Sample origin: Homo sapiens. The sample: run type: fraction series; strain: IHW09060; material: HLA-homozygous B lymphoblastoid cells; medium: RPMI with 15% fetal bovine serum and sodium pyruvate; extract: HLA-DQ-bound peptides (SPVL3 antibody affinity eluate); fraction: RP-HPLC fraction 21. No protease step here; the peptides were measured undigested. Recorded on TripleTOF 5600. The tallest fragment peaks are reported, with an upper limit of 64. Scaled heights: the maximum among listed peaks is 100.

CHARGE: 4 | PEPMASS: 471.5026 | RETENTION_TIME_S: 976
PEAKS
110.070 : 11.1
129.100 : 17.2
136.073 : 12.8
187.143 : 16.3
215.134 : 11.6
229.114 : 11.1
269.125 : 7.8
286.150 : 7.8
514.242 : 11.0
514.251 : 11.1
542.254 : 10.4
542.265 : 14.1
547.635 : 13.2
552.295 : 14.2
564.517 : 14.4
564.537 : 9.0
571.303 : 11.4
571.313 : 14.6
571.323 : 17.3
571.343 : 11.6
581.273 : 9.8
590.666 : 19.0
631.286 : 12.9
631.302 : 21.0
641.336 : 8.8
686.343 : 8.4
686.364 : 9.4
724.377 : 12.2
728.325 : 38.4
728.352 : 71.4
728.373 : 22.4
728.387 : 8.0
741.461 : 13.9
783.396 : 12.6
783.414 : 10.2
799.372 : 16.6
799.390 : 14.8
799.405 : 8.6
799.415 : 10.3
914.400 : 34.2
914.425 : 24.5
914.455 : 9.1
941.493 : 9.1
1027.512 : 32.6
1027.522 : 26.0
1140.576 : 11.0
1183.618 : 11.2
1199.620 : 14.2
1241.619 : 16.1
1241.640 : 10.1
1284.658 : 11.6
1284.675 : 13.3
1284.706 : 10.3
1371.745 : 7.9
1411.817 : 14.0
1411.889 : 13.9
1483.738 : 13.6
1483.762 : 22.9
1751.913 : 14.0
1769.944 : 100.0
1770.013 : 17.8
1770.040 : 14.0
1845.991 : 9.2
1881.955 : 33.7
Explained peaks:
  571.323 y5
  686.343 y6
  783.396 y7
  1183.618 y10
  1284.675 y11
  1371.745 y12
  686.364 y12++
  547.635 y14+++
  1769.944 y15
  590.666 y15+++
  799.415 b13++
  552.295 b14+++
  1751.913 b15
  215.134 a2
ID: LERISTMRLPDERGPL (99%)
Chemical formula: C80H139N25O25S
Precursor mass error: -14.9 ppm
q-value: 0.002
Protein: Insulin-like growth factor-binding protein 2 (IGFBP2, P18065)
Protein's organism: Homo sapiens
Observed mass: 1881.981 Da
Another precursor seems to contribute: SKYYVTIIDAPGHRDF/4 at m/z 471.24, with b4 542.265, y5 631.302, b5 641.336, y6 728.352, y7 799.390, y8 914.400, y10 1140.576, y11 1241.619